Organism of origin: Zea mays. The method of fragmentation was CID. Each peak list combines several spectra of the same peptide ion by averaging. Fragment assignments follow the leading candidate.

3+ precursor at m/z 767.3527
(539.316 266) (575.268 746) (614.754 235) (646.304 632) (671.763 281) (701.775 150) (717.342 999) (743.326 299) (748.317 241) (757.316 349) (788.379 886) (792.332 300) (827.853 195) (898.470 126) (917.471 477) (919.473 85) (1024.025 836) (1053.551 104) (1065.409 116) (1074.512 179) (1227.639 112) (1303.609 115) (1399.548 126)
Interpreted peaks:
ion	m/z
y5	575.27
y6	646.30
y7	717.34
y8	788.38
b12++	671.76
b13	1399.55
b15++	792.33
b16++	827.85
Candidate: WMEEHAGAAMLDGLAAAGDEVR, 0.90
Modifications: none
Molecular formula: C97H150N28O33S2
Calculated monoisotopic mass: 2299.0362 Da